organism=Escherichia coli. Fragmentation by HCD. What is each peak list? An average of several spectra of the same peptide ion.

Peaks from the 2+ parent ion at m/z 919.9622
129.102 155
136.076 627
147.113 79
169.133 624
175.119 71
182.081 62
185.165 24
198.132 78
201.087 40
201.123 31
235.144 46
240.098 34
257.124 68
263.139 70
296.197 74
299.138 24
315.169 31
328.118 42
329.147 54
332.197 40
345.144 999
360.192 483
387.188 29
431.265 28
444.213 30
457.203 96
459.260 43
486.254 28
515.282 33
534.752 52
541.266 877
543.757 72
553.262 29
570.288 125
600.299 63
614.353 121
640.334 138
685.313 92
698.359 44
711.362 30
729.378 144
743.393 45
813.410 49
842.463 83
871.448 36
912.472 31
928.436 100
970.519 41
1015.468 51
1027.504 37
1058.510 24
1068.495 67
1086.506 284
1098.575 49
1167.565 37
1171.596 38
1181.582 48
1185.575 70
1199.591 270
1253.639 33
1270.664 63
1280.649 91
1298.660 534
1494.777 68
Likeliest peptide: AEQQLDKDSAIVPVYY (prob. 99%)
Monoisotopic mass: 1837.9098 Da; Explained intensity: 74%; Bonds covered: 14 of 15; Species: Escherichia coli
Assignments: {"136.08": "Imm-Y", "182.08": "y1", "201.09": "b2", "235.14": "int. VY-28", "257.12": "int. QQ", "263.14": "int. VY", "296.20": "int. VPV", "329.15": "b3", "345.14": "y2", "360.19": "int. PVY", "387.19": "int. DSAI", "444.21": "y3", "457.20": "b4", "459.26": "int. VPVY", "534.75": "b10-18^2", "541.27": "y4", "543.76": "b10^2", "553.26": "b5-17", "570.29": "b5", "600.30": "b11^2", "640.33": "y5", "685.31": "b6", "698.36": "b13^2", "813.41": "b7", "928.44": "b8", "1015.47": "b9", "1058.51": "a10", "1068.50": "b10-18", "1086.51": "b10", "1171.60": "a11", "1181.58": "b11-18", "1199.59": "b11", "1270.66": "a12", "1280.65": "b12-18", "1298.66": "b12", "1494.78": "b14"}